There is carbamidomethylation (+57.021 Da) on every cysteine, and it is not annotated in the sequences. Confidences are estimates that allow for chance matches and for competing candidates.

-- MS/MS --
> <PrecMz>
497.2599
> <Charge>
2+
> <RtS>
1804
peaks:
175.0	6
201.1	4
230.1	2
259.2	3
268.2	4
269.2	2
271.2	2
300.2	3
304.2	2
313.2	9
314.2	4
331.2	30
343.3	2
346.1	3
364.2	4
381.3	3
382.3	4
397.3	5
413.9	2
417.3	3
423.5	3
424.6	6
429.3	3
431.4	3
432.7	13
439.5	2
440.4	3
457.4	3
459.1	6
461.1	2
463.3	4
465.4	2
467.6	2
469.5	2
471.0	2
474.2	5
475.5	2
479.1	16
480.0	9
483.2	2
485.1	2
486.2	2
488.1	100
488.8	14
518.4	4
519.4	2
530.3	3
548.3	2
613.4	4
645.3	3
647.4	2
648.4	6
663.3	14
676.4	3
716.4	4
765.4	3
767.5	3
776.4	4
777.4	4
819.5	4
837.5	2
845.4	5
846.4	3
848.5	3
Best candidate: EAYLADRR
Posterior probability: 99%
Calculated mass: 992.5039 Da
Error: +1.3 ppm
Share of listed intensity explained: 53%
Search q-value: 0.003
Protein match: 2,3-bisphosphoglycerate-dependent phosphoglycerate mutase (gpmA, A6QJQ5)
Residues: 130-137
Species: Staphylococcus aureus
Precursor neutral mass: 992.505 Da
Fragment annotation: y1+ (175.0) | b2+ (201.1) | y2-H2O+ (313.2) | y2+ (331.2) | b3-H2O+ (346.1) | b3+ (364.2) | y3-NH3+ (429.3) | y7++ (432.7) | precursor-H2O++ (488.1) | b5-H2O+ (530.3) | b5+ (548.3) | y5-NH3+ (613.4) | b6-H2O+ (645.3) | b6+ (663.3) | y6-NH3+ (776.4) | b7+ (819.5)

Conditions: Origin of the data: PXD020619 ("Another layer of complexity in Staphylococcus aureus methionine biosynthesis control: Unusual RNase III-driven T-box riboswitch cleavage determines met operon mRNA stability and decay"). The sample originates from Staphylococcus aureus subsp. aureus str. Newman. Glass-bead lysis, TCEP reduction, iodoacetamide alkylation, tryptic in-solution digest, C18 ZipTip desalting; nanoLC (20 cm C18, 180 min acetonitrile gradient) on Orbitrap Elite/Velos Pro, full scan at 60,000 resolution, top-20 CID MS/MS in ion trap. Digest: trypsin. The fragments were produced by CID. Expect fragment mass errors of up to 0.5 m/z.